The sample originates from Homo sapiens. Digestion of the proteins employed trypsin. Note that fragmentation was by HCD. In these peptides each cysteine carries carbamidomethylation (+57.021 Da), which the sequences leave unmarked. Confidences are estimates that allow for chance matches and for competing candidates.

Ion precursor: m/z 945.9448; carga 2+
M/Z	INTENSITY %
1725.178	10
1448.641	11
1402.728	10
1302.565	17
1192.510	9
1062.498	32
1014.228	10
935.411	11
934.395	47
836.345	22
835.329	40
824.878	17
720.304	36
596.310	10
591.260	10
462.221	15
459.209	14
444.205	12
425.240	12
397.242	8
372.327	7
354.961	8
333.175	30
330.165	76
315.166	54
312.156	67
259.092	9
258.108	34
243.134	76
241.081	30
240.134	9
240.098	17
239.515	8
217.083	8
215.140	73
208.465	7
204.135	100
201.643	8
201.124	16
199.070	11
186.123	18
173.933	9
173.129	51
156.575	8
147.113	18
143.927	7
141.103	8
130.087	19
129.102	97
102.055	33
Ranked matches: {"IESLEQEKVDEEEEGK": 0.99}
Modified residues: none | Chemical formula: C78H127N19O35 | Monoisotopic mass: 1889.8742 Da | Precursor error: +0.4 ppm | Intensity explained: 87% | Measured neutral mass: 1889.875 Da | Order not shown by the fragments: I1-E2, E5-E7
Fragment ions: 147.113: y1 | 204.135: y2 | 333.175: y3 | 462.221: y4 | 591.260: y5 | 720.304: y6 | 835.329: y7 | 934.395: y8 | 1062.498: y9 | 1448.641: y12 | 824.878: y14++ | 243.134: b2 | 330.165: b3 | 129.102: y1-H2O | 130.087: y1-NH3 | 186.123: y2-H2O | 315.166: y3-H2O | 444.205: y4-H2O | 1302.565: y11-NH3 | 312.156: b3-H2O | 425.240: b4-H2O | 215.140: a2 | 173.129: int SL-CO | 199.070: int ES-H2O | 201.124: int SL | 217.083: int ES | 240.098: int EQ-H2O | 241.081: int EE-H2O | 258.108: int EQ | 259.092: int EE | 459.209: int ESLE | 102.055: imm. E